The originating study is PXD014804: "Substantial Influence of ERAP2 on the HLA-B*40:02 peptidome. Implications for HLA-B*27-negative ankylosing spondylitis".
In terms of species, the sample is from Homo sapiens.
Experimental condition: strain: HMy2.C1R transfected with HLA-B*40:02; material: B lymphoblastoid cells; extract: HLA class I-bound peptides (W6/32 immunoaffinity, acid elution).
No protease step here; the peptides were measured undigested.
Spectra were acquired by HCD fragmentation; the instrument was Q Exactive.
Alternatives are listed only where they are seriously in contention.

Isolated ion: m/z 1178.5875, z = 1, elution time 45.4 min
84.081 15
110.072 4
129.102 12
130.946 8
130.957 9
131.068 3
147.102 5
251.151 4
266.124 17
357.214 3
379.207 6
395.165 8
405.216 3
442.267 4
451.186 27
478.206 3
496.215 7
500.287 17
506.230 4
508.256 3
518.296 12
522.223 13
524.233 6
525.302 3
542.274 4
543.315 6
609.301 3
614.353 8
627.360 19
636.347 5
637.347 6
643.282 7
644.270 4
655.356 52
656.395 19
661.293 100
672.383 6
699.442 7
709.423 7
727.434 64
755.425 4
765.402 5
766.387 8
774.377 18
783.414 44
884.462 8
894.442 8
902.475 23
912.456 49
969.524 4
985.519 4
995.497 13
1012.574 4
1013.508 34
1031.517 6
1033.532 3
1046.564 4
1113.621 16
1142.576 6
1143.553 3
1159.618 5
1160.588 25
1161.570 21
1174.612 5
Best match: FEKIHQETF
Reliability: secure
Next best: nothing close
Chemical formula: C55H79N13O16; Theoretical neutral mass: 1177.5768 Da; Explained intensity: 63%; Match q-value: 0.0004; Taxon: Homo sapiens; Observed mass: 1177.580 Da
Fragment assignments:
84.081 15 imm K-17
110.072 4 imm H
129.102 12 ?
130.946 8 ?
130.957 9 ?
131.068 3 ?
147.102 5 ?
251.151 4 internal IH
266.124 17 internal HQ
357.214 3 ?
379.207 6 internal IHQ
395.165 8 internal HQE
405.216 3 b3
442.267 4 ?
451.186 27 ?
478.206 3 ?
496.215 7 internal HQET
500.287 17 b4-18
506.230 4 y4-18
508.256 3 ?
518.296 12 b4
522.223 13 ?
524.233 6 y4
525.302 3 ?
542.274 4 ?
543.315 6 ?
609.301 3 ?
614.353 8 ?
627.360 19 a5
636.347 5 ?
637.347 6 b5-18
643.282 7 y5-18
644.270 4 y5-17
655.356 52 b5
656.395 19 ?
661.293 100 y5
672.383 6 ?
699.442 7 ?
709.423 7 ?
727.434 64 ?
755.425 4 ?
765.402 5 b6-18
766.387 8 b6-17
774.377 18 y6
783.414 44 b6
884.462 8 y7-18
894.442 8 b7-18
902.475 23 y7
912.456 49 b7
969.524 4 ?
985.519 4 ?
995.497 13 b8-18
1012.574 4 ?
1013.508 34 b8
1031.517 6 y8
1033.532 3 ?
1046.564 4 ?
1113.621 16 ?
1142.576 6 ?
1143.553 3 ?
1159.618 5 ?
1160.588 25 ?
1161.570 21 prec-17
1174.612 5 ?